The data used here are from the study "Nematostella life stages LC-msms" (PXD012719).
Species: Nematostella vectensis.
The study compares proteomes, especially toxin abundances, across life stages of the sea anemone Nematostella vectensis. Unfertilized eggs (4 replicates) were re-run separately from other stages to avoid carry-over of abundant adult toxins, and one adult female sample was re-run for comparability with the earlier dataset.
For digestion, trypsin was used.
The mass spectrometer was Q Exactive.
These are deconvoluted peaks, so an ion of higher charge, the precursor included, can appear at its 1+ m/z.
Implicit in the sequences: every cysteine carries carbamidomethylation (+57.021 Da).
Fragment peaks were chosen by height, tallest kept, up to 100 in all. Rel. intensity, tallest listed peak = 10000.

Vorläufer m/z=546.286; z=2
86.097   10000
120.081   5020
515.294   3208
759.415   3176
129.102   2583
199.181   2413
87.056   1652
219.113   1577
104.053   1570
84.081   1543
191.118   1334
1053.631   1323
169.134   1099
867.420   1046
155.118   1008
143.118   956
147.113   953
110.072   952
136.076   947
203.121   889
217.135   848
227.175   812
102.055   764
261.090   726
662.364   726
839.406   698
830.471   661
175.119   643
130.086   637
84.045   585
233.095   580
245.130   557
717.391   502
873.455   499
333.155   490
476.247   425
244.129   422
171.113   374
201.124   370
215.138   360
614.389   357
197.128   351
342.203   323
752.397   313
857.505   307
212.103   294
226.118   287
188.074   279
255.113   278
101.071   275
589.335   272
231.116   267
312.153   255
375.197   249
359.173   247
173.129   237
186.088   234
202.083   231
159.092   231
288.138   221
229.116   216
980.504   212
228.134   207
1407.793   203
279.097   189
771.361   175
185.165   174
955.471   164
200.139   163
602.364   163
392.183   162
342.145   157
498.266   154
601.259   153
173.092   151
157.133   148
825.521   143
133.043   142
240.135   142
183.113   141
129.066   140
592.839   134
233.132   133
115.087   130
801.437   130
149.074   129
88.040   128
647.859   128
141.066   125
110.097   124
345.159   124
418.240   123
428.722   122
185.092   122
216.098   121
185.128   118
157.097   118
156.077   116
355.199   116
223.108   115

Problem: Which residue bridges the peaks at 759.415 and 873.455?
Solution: Subtraction gives 114.040, which matches the residue mass of asparagine (N) (114.043).

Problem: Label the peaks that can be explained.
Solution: {"y_1": 175.12, "y_4": 418.24, "y_5": 515.29, "y_6": 662.36, "y_7": 759.42, "y_8": 873.46, "b_2": 219.11, "b_3": 333.16, "y_5-NH3": 498.27, "y_8-NH3^2": 428.72, "a_2": 191.12, "int AAT-H2O": 226.12, "int PAA": 240.14, "int AAT": 244.13, "int NPF": 359.17, "immonium N": 87.06, "immonium F": 120.08}

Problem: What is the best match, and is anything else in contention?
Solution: FANPFPAATR - 0.99